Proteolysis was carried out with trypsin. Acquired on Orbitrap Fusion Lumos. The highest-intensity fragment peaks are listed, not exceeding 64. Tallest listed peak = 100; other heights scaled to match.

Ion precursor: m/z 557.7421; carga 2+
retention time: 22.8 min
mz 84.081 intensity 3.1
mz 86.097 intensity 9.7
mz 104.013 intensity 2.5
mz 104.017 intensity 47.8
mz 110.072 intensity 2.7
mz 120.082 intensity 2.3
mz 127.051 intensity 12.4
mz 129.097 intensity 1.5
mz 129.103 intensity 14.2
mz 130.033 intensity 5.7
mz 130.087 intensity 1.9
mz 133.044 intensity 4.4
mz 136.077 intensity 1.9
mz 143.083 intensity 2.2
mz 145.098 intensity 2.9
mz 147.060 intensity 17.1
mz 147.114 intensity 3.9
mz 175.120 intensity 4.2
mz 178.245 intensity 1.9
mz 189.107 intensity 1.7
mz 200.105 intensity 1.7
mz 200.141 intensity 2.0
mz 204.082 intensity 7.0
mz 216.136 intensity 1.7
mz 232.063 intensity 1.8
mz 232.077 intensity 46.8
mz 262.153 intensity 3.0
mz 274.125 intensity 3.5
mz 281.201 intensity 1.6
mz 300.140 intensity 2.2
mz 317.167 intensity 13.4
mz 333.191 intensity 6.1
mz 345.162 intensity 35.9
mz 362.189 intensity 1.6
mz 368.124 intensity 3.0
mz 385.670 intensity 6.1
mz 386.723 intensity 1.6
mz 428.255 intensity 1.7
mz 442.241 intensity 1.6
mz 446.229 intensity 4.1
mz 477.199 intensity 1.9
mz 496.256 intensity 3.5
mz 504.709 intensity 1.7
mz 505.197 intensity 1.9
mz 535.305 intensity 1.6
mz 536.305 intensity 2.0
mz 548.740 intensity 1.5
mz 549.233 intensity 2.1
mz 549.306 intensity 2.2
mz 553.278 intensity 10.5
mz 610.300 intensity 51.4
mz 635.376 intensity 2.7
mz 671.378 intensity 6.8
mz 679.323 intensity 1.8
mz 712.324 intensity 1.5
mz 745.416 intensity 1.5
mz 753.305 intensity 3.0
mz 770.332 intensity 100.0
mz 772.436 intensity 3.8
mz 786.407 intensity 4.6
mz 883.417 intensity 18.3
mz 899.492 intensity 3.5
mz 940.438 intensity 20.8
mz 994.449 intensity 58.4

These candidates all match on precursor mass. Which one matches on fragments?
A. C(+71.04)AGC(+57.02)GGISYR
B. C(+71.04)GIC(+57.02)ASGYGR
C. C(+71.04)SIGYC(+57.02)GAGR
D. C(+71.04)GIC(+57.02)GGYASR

D fits best. The matched b and y ions number 2 for A, 9 for B, 2 for C and 13 for D.

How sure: 0.90
Peak annotations: 86.097 is L/I immonium; 133.044 is C(cam) immonium; 136.077 is Y immonium; 147.060 is a1; 175.120 is y1; 204.082 is a2; 232.077 is b2; 262.153 is y2; 274.125 is IC(+57.02) internal; 317.167 is a3; 333.191 is y3; 345.162 is b3; 385.670 is y7^2; 477.199 is a4; 496.256 is y4; 505.197 is b4; 548.740 is parent-H2O^2; 549.233 is parent-NH3^2; 553.278 is y5; 610.300 is y6; 753.305 is y7-NH3; 770.332 is y7; 883.417 is y8; 940.438 is y9